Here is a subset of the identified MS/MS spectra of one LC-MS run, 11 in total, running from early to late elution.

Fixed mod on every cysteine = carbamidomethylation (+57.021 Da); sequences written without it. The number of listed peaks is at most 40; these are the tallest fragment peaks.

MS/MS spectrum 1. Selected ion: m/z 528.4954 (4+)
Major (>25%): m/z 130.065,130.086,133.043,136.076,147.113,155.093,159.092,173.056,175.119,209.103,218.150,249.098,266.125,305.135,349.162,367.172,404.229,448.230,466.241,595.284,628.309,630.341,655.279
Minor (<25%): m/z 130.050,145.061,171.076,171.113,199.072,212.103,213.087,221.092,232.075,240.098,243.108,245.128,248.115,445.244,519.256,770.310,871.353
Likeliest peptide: HQTVEQNTDGRNPDDWAK [90%]
Molecular formula: C87H131N29O33 | Measured neutral mass: 2109.952 Da
Assigned peaks:
130.086  y1-17
145.061  DG-28 internal
147.113  y1
159.092  immonium W
173.056  DG internal
212.103  NP internal
213.087  PD internal
218.150  y2
243.108  QN internal
248.115  b2-18
249.098  b2-17
266.125  b2
349.162  b3-18
367.172  b3
404.229  y3
448.230  b4-18
466.241  b4
519.256  y4
595.284  b5

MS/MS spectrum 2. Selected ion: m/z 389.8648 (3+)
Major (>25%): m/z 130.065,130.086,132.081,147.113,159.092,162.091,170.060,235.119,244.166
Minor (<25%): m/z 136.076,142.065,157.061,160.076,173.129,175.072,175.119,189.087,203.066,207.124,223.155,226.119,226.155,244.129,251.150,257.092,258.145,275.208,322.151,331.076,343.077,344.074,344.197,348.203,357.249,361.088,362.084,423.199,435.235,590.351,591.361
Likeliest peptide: WSDTSPHIPK [90%]
Molecular formula: C53H78N14O16 | Measured neutral mass: 1166.573 Da
Assigned peaks:
130.086  y1-17
147.113  y1
159.092  immonium W
226.155  y2-18
244.166  y2
322.151  SPH internal
348.203  PHI internal
357.249  y3
423.199  TSPH internal
435.235  SPHI internal
591.361  y5

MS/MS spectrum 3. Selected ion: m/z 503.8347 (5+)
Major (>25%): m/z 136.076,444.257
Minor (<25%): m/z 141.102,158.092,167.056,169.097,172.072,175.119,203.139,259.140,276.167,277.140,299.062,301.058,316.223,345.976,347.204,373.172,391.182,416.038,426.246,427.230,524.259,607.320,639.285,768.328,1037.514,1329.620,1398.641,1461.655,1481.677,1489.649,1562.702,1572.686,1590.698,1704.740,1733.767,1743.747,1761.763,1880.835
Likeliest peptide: HRTEDEIRYECTNGFYPATR [99%]
Molecular formula: C107H159N33O36S | Measured neutral mass: 2514.137 Da
Assigned peaks:
136.076  immonium Y
141.102  PA-28 internal
158.092  y1-17
169.097  PA internal
172.072  NG internal
175.119  y1
259.140  y2-17
276.167  y2
277.140  b2-17
347.204  y3
426.246  y4-18
427.230  y4-17
444.257  y4
524.259  b4
607.320  y5
639.285  b5
768.328  b6
1037.514  b8
1329.620  b10
1461.655  a11
1489.649  b11
1562.702  a12
1572.686  b12-18
1590.698  b12
1704.740  b13
1733.767  a14
1743.747  b14-18
1761.763  b14

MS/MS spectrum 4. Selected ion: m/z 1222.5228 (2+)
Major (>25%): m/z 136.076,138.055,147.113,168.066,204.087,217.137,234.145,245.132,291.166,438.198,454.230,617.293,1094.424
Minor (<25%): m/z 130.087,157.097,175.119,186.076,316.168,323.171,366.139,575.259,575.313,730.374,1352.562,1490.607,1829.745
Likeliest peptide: MLADSPPQDHSCCSGALYYGSK [90%]
Molecular formula: C102H154N28O36S3 | Measured neutral mass: 2443.031 Da
Assigned peaks:
130.087  y1-17
136.076  immonium Y
147.113  y1
217.137  a2
234.145  y2
245.132  b2
291.166  y3
316.168  b3
323.171  PPQ internal
438.198  PPQD internal
454.230  y4
575.259  PPQDH internal
617.293  y5
730.374  y6
1352.562  y12
1829.745  y16

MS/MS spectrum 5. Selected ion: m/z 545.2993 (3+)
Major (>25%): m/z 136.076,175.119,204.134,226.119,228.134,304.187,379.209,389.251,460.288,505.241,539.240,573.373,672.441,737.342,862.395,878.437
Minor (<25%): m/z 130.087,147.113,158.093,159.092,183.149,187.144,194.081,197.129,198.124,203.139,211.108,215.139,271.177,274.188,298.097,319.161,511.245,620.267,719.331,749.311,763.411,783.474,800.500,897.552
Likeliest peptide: AGLHCPTPQVIATIR [99%]
Molecular formula: C71H120N22O20S | Measured neutral mass: 1632.876 Da
Assigned peaks:
158.093  y1-17
175.119  y1
187.144  TI-28 internal
197.129  TI-18 internal
198.124  PQ-28 internal
215.139  TI internal
226.119  PQ internal
228.134  QV internal
271.177  y2-17
298.097  HC internal
379.209  b4
389.251  y3
460.288  y4
511.245  a5
539.240  b5
573.373  y5
672.441  y6
719.331  b7-18
737.342  b7
783.474  y7-17
800.500  y7
897.552  y8

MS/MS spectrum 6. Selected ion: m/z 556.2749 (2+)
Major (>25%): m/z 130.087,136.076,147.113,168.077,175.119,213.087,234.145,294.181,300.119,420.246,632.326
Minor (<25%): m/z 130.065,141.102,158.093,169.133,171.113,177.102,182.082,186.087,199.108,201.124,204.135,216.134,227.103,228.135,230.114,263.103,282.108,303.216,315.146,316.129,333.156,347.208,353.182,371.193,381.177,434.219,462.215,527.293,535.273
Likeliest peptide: QGFFPDSVSK [99%]
Molecular formula: C51H74N12O16 | Measured neutral mass: 1110.535 Da
Assigned peaks:
130.087  y1-17
147.113  y1
158.093  a2
168.077  b2-18
186.087  b2
213.087  PD internal
216.134  y2-18
234.145  y2
282.108  PDS-18 internal
300.119  PDS internal
315.146  b3-18
316.129  b3-17
333.156  b3
420.246  y4
462.215  b4-18
535.273  y5
632.326  y6

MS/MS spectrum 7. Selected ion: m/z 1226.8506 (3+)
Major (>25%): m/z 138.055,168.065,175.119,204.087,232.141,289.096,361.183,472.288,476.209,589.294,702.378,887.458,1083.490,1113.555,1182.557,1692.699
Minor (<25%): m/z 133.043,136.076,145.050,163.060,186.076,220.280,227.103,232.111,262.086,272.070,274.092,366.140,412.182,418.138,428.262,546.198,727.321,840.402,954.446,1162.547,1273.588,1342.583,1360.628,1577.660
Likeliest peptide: TCQSLHINEVCQEQCVDGCSCPEGQLLDEGR [99%]
Molecular formula: C144H232N46O57S5 | Measured neutral mass: 3677.530 Da
Assigned peaks:
133.043  immonium C(cam)
175.119  y1
227.103  PE internal
232.141  y2
262.086  b2
289.096  CQ internal
361.183  y3
412.182  PEGQ internal
418.138  CQE internal
476.209  y4
546.198  CQEQ internal
589.294  y5
702.378  y6
727.321  b6
840.402  b7
887.458  y8
954.446  b8
1083.490  b9
1113.555  y10
1182.557  b10
1273.588  y11
1342.583  b11
1360.628  y12
1577.660  y14
1692.699  y15

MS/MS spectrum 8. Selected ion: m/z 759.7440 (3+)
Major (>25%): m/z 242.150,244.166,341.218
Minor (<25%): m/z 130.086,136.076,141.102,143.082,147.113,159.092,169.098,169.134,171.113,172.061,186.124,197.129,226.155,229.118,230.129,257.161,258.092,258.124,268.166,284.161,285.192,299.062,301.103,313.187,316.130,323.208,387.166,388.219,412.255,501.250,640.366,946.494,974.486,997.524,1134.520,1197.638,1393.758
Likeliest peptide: AAVAWEAGKPVSIEEVEVAPPK [99%]
Molecular formula: C104H165N25O32 | Measured neutral mass: 2276.210 Da
Assigned peaks:
130.086  y1-17
141.102  AP-28 internal
143.082  b2
147.113  y1
159.092  immonium W
169.098  AP internal
169.134  PV-28 internal
171.113  y3^2+
186.124  GK internal
197.129  PV internal
226.155  y2-18
229.118  EV internal
230.129  AW-28 internal
242.150  b3
244.166  y2
257.161  AGK internal
258.124  AW internal
268.166  VAP internal
284.161  PVS internal
285.192  a4
313.187  b4
316.130  WE internal
323.208  y3-18
341.218  y3
387.166  AWE internal
412.255  y4
640.366  y6
997.524  y9
1197.638  y11
1393.758  y13

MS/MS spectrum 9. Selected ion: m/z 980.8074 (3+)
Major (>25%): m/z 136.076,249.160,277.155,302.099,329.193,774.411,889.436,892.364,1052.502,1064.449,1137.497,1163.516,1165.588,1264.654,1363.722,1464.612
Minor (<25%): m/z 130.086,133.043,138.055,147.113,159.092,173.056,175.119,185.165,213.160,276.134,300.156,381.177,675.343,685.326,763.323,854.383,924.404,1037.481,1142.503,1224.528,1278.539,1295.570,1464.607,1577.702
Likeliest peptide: KCSNCLETAVDGELVVLYDVNREEK [99%]
Molecular formula: C123H202N34O45S2 | Measured neutral mass: 2939.400 Da
Assigned peaks:
130.086  y1-17
133.043  immonium C(cam)
136.076  immonium Y
147.113  y1
173.056  DG internal
185.165  LV-28 internal
213.160  LV internal
300.156  GEL internal
302.099  DGE internal
675.343  y5
763.323  b6
774.411  y6
889.436  y7
892.364  b7
1052.502  y8
1064.449  b9
1163.516  b10
1165.588  y9
1264.654  y10
1278.539  b11
1363.722  y11
1464.607  b13
1577.702  b14
Looks chimeric with: LYIFQASPADAGEYVCR (2+), giving y1 175.119, b2 277.155, y7 854.383, y10 1137.497, y11 1224.528, y12 1295.570

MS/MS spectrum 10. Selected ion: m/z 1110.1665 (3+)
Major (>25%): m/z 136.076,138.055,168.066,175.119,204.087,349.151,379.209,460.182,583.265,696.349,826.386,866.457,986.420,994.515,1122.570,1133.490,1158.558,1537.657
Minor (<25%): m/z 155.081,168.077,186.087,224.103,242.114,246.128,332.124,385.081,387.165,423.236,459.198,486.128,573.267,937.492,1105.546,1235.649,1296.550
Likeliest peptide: QGYQLAEDGHTCTDIDECIQGAGILCTFR [90%]
Molecular formula: C138H214N40O50S3 | Measured neutral mass: 3327.478 Da
Assigned peaks:
136.076  immonium Y
168.077  b2-18
175.119  y1
186.087  b2
332.124  b3-17
349.151  b3
423.236  y3
459.198  b4-18
460.182  b4-17
573.267  b5-17
583.265  y4
696.349  y5
866.457  y7
937.492  y8
994.515  y9
1105.546  y10-17
1122.570  y10
1235.649  y11

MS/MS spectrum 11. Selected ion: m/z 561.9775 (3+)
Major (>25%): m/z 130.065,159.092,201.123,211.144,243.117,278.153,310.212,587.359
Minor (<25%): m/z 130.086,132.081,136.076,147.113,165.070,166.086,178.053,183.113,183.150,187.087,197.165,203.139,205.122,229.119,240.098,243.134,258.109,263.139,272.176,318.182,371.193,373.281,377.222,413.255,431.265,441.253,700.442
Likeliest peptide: EVLEQAGAWIPLVMK [90%]
Molecular formula: C78H126N18O21S | Measured neutral mass: 1682.911 Da
Assigned peaks:
130.086  y1-17
147.113  y1
159.092  immonium W
201.123  a2
229.119  b2
278.153  y2
310.212  PLV internal
371.193  LEQ internal
377.222  y3
441.253  PLVM internal
587.359  y5
700.442  y6

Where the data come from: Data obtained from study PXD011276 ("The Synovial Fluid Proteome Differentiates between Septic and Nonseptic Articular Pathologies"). The material is from Equus caballus. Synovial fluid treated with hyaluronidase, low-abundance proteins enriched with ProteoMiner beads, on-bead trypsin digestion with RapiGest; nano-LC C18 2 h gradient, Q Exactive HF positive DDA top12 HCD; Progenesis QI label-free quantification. Enzyme: trypsin.